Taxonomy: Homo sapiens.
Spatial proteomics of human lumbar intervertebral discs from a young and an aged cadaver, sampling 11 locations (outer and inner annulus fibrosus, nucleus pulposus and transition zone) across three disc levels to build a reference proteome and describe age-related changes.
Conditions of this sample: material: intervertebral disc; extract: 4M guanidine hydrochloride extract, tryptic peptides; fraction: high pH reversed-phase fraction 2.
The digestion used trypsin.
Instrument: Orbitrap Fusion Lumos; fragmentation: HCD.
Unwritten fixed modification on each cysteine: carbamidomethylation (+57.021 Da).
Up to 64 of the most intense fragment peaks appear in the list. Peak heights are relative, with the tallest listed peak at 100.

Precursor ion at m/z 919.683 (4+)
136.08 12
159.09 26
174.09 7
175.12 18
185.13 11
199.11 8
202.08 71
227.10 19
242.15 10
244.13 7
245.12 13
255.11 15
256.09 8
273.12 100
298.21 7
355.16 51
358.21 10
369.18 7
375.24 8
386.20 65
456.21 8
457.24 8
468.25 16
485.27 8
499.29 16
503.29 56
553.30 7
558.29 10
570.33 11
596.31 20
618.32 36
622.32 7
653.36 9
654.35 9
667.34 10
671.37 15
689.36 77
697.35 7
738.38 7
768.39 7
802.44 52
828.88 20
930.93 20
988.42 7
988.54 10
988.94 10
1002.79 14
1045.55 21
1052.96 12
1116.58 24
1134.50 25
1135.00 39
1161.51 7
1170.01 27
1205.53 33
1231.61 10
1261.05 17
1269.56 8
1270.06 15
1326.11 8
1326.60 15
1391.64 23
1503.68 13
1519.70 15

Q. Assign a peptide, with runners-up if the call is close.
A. NSAIIATPEQLQAAYEDGFHQCDAGWLADQTVR (confidence 0.99)

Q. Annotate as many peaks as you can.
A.
136.08 → immonium Y
159.09 → immonium W
174.09 → a2
175.12 → y1
185.13 → int(AI)
199.11 → int(TP)
202.08 → b2
227.10 → int(PE)
242.15 → int(QL)
245.12 → a3
255.11 → b3-H2O
256.09 → b3-NH3
273.12 → b3
298.21 → int(AII)
355.16 → int(PEQ)
358.21 → y3-NH3
369.18 → b4-NH3
375.24 → y3
386.20 → b4
456.21 → int(TPEQ)
468.25 → int(PEQL)
499.29 → b5
503.29 → y4
553.30 → b6-NH3
570.33 → b6
596.31 → int(PEQLQ)
618.32 → y5
653.36 → b7-H2O
654.35 → b7-NH3
667.34 → int(PEQLQA)
671.37 → b7
689.36 → y6
802.44 → y7
828.88 → y14++
930.93 → y16++
1045.55 → y9
1052.96 → y18++
1116.58 → y10
1134.50 → y19++
1135.00 → y19++ M+1
1170.01 → y20++
1205.53 → y21++
1231.61 → y11
1261.05 → y22-NH3++
1269.56 → y22++
1270.06 → y22++ M+1
1326.11 → y23++
1326.60 → y23++ M+1
1391.64 → y12
1519.70 → y13

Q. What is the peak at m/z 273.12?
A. Identity of m/z 273.12: b3 - the first 3 residues (NSA), charge 1+.

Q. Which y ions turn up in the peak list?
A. y1, y3, y4, y5, y6, y7, y9, y10, y11, y12, y13, y14, y16, y18, y19, y20, y21, y22 and y23.

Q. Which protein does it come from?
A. Aggrecan core protein (ACAN, P16112), residues 178 to 210.

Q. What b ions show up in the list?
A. b2, b3, b4, b5, b6 and b7.